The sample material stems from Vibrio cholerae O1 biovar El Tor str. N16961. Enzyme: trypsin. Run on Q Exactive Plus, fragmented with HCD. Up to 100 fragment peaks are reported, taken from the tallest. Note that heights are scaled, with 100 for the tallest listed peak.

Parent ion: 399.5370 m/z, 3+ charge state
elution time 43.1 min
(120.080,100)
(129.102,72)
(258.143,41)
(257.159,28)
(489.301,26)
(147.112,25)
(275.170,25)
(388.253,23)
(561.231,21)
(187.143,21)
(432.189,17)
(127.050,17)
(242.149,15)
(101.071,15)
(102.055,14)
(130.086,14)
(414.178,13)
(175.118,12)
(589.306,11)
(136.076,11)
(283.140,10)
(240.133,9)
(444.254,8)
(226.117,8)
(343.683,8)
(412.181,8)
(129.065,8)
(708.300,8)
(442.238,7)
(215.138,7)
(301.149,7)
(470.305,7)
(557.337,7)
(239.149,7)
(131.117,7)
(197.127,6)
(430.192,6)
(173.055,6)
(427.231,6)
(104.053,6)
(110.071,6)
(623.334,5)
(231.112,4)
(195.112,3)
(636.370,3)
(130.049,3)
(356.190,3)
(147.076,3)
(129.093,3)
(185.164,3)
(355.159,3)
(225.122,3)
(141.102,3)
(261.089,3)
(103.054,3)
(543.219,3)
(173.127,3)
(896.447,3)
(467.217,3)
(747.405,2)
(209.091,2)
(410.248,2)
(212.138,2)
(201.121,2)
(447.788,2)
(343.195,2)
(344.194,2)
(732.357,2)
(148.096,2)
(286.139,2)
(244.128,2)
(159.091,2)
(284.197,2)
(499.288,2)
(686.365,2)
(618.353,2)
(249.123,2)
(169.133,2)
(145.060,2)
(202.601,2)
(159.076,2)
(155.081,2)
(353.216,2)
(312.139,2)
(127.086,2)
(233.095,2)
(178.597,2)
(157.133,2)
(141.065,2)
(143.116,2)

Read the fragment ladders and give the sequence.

Precursor m/z 399.5370, charge 3+, neutral mass 1195.589 Da.

y series, C-terminal residue first, counted from water plus a proton (19.018):
y1 147.112: +128.094 = K
y2 275.170: +128.058 = Q
y3 388.253: +113.083 = L/I
y4 489.301: +101.048 = T
y5 636.370: +147.069 = F
y7 896.447: +260.077 = tentatively E + M, order unknown
What is left from the last y ion to MH+: 300.15 = unidentified residues

The b ladder begins at 1.007 (a proton) and is read from the N-terminus:
b2 173.055: +172.048 = tentatively D + G, order unknown
b3 301.149: +128.094 = K
b4 432.189: +131.040 = M
b5 561.231: +129.042 = E
b6 708.300: +147.069 = F

Partial sequence: [gap 172.048]KMEFTLQK. L = Leu or Ile.

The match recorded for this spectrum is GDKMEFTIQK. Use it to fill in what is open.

GD accounts for the 172.048 gap (calc. 172.048).
Its calculated mass is 1195.591 Da, and the precursor gives 1195.589.

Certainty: confident, 99%
Fragment annotation: 101.071 = imm(Q); 102.055 = imm(E); 104.053 = imm(M); 120.080 = imm(F); 129.102 = y1-H2O; 130.086 = y1-NH3; 145.060 = a2; 147.112 = y1; 173.055 = b2; 187.143 = int(TI-CO); 197.127 = int(TI-H2O); 215.138 = int(TI); 231.112 = int(FT-H2O); 233.095 = int(ME-CO); 242.149 = int(IQ); 244.128 = int(DK); 249.123 = int(FT); 257.159 = y2-H2O; 258.143 = y2-NH3; 261.089 = int(ME); 275.170 = y2; 283.140 = b3-H2O; 301.149 = b3; 343.195 = int(TIQ); 388.253 = y3; 414.178 = b4-H2O; 432.189 = b4; 489.301 = y4; 543.219 = b5-H2O; 561.231 = b5; 618.353 = y5-H2O; 636.370 = y5; 708.300 = b6; 747.405 = y6-H2O; 896.447 = y7